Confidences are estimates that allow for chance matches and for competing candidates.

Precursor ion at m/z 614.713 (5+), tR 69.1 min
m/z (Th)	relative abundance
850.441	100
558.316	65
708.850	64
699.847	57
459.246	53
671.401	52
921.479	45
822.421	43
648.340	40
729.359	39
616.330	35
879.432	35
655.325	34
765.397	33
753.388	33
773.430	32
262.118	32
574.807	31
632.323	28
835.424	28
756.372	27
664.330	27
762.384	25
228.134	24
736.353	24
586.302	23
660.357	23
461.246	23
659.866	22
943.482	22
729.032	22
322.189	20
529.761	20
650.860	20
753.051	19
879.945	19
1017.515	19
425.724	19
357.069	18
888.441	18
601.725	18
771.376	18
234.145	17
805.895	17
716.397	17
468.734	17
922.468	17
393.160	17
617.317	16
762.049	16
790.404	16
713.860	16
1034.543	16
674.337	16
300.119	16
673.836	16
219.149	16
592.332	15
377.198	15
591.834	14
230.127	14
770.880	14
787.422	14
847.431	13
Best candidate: LKNRHS(+79.97)LEISSALNMFNIAPHGPDISK (confidence 90%)
Modifications: phosphorylation on S6
Calculated monoisotopic mass: 3068.5267 Da
Explained intensity: 47%
Bonds covered: 12 of 26
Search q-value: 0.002
Protein match: E3 ubiquitin-protein ligase MYCBP2 (Mycbp2, Q7TPH6)
Position in protein: 3157-3183
Order taken from the database: L1-E8, S10-A12, N17-I18, G22-I25, S26-K27
Ion assignments: 234.15 is y2; 616.33 is y6; 753.39 is y7; 377.20 is y7^2; 850.44 is y8; 425.72 is y8^2; 921.48 is y9; 461.25 is y9^2; 574.81 is y11^2; 648.34 is y12^2; 713.86 is y13^2; 770.88 is y14^2; 529.76 is b8^2; 586.30 is b9^2; 708.85 is b12^2; 765.40 is b13^2; 822.42 is b14^2; 664.33 is b11-H2O^2; 659.87 is b12-H3PO4^2; 699.85 is b12-H2O^2; 773.43 is b14-H3PO4^2; 228.13 is internal-LN; 262.12 is internal-FN; 393.16 is internal-NMF; 771.38 is y14^2 isotope

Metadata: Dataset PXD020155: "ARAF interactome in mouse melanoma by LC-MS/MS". Derived from Mus musculus. Conditions of this sample: strain: NRAS-mutated mouse melanoma cells; material: cultured melanoma cells; medium: HAM F-12 with 10% fetal bovine serum; extract: anti-ARAF immunoprecipitation, on-bead tryptic digest. enzyme=trypsin. Mass spectrometer Q Exactive HF-X, fragmentation HCD.